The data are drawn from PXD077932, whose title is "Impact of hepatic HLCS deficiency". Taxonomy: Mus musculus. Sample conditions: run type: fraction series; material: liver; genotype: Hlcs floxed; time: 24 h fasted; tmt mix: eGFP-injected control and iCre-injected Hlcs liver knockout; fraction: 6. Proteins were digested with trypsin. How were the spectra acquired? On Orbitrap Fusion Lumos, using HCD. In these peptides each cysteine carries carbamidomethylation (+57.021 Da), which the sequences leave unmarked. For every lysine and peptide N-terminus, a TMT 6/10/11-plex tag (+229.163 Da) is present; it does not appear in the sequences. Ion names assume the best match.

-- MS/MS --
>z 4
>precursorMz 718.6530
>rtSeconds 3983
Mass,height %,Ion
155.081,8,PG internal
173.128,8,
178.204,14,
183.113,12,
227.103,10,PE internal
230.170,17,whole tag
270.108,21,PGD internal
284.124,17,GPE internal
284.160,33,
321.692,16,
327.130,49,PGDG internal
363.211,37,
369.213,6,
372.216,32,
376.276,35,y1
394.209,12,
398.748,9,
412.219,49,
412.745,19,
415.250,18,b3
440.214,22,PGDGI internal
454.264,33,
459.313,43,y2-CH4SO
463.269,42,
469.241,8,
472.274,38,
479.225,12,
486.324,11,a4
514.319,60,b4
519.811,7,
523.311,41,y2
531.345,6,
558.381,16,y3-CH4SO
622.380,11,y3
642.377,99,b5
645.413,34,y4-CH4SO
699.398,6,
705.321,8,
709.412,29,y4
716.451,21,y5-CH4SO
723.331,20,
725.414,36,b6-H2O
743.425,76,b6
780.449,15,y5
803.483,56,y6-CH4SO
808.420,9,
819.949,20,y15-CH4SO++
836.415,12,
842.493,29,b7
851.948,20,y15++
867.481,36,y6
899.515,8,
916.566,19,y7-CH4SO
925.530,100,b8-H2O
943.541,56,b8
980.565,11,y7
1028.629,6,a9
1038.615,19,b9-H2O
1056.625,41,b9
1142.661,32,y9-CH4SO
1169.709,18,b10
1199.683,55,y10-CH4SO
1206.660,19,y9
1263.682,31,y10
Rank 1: AGGVQTVTLIPGDGIGPEISASVM(ox)K
P(correct): 0.99
Modified residues: oxidation on M24
Molecular formula: C120[13C]8H217N29[15N]2O40S
Error: +0.0 ppm
Intensity explained: 73%
Bond coverage: 17 of 24
Protein match: Isocitrate dehydrogenase [NAD] subunit alpha, mitochondrial (Idh3a, Q9D6R2)
Position in protein: 28-52
Observed mass: 2870.583 Da
Termini: one end was not made by the enzyme